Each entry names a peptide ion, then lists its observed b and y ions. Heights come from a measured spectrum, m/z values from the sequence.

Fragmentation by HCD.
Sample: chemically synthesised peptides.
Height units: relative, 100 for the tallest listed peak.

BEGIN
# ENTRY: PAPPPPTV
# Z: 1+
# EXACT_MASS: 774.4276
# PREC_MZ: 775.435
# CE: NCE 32
Product m/z & Relative intensity & label \\
169.0972 & 4 & b2 \\
266.1499 & 3 & b3 \\
316.1867 & 8 & y3 \\
363.2027 & 5 & b4 \\
413.2395 & 53 & y4 \\
460.2554 & 1 & b5 \\
510.2922 & 41 & y5 \\
607.3450 & 100 & y6 \\
658.3559 & 3 & b7 \\
678.3821 & 1 & y7 \\
END

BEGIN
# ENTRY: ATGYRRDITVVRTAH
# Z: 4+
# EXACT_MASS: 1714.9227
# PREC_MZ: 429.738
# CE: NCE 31
Product m/z & Relative intensity & label \\
156.0768 & 100 & y1 \\
173.0921 & 12 & b2 \\
328.1616 & 6 & y3 \\
353.1932 & 6 & b6(2+) \\
392.2272 & 12 & y7(2+) \\
410.7067 & 62 & b7(2+) \\
448.7693 & 19 & y8(2+) \\
463.5967 & 25 & b12(3+) \\
467.2487 & 12 & b8(2+) \\
484.2627 & 6 & y4 \\
497.2793 & 50 & b13(3+) \\
506.2827 & 19 & y9(2+) \\
515.2866 & 25 & y13(3+) \\
517.7725 & 25 & b9(2+) \\
520.9584 & 81 & b14(3+) \\
548.9691 & 19 & y14(3+) \\
567.3067 & 25 & b10(2+) \\
583.3311 & 12 & y5 \\
682.3995 & 12 & y6 \\
783.4471 & 6 & y7 \\
END

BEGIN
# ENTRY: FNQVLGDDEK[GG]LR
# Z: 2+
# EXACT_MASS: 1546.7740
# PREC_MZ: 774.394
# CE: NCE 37
Product m/z & Relative intensity & label \\
175.1190 & 19 & y1 \\
262.1186 & 38 & b2 \\
288.2030 & 6 & y2 \\
390.1772 & 37 & b3 \\
445.2223 & 1 & y6(2+) \\
473.7331 & 1 & y7(2+) \\
489.2456 & 6 & b4 \\
530.3409 & 13 & y3 \\
659.3835 & 33 & y4 \\
774.4105 & 40 & y5 \\
889.4374 & 12 & y6 \\
946.4589 & 86 & y7 \\
1059.5430 & 100 & y8 \\
1158.6113 & 32 & y9 \\
1286.6699 & 5 & y10 \\
END

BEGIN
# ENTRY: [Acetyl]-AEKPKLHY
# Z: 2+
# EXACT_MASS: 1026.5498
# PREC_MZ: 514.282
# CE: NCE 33
Product m/z & Relative intensity & label \\
182.0812 & 9 & y1 \\
243.0975 & 3 & b2 \\
319.1401 & 68 & y2 \\
329.1896 & 3 & y5(2+) \\
371.1925 & 3 & b3 \\
393.2371 & 16 & y6(2+) \\
423.7452 & 63 & b7(2+) \\
432.2242 & 21 & y3 \\
457.7584 & 7 & y7(2+) \\
468.2453 & 3 & b4 \\
560.3191 & 7 & y4 \\
657.3719 & 100 & y5 \\
709.4243 & 11 & b6 \\
785.4669 & 10 & y6 \\
846.4832 & 3 & b7 \\
914.5094 & 4 & y7 \\
END

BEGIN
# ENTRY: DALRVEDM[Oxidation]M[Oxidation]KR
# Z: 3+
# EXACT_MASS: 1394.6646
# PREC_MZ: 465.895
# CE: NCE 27
Product m/z & Relative intensity & label \\
175.1190 & 14 & y1 \\
187.0713 & 35 & b2 \\
225.6283 & 5 & y3(2+) \\
228.6319 & 7 & b4(2+) \\
278.1661 & 2 & b5(2+) \\
299.1460 & 45 & y4(2+) \\
300.1554 & 4 & b3 \\
303.2139 & 10 & y2 \\
342.6874 & 4 & b6(2+) \\
356.6595 & 19 & y5(2+) \\
400.2009 & 6 & b7(2+) \\
450.2493 & 12 & y3 \\
456.2565 & 16 & b4 \\
470.7150 & 6 & y7(2+) \\
473.7186 & 4 & b8(2+) \\
548.7655 & 23 & y8(2+) \\
555.3250 & 11 & b5 \\
597.2847 & 14 & y4 \\
605.3076 & 100 & y9(2+) \\
640.8261 & 11 & y10(2+) \\
684.3675 & 33 & b6 \\
712.3116 & 8 & y5 \\
799.3945 & 57 & b7 \\
946.4299 & 4 & b8 \\
END

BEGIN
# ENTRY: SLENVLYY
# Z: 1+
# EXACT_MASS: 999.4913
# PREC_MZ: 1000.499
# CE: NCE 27
Product m/z & Relative intensity & label \\
201.1234 & 13 & b2 \\
330.1660 & 13 & b3 \\
345.1445 & 9 & y2 \\
444.2089 & 43 & b4 \\
458.2286 & 3 & y3 \\
543.2773 & 100 & b5 \\
557.2970 & 7 & y4 \\
656.3614 & 32 & b6 \\
819.4247 & 12 & b7 \\
END

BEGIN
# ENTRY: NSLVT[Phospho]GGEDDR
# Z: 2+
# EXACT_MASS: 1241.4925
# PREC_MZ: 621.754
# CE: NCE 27
Product m/z & Relative intensity & label \\
175.1190 & 14 & y1 \\
202.0822 & 45 & b2 \\
290.1459 & 26 & y2 \\
315.1663 & 100 & b3 \\
405.1729 & 9 & y3 \\
414.2347 & 23 & b4 \\
464.6740 & 8 & y8(2+) \\
521.2161 & 30 & y9(2+) \\
534.2155 & 6 & y4 \\
591.2369 & 20 & y5 \\
648.2584 & 71 & y6 \\
829.2723 & 57 & y7 \\
928.3408 & 52 & y8 \\
1041.4248 & 22 & y9 \\
END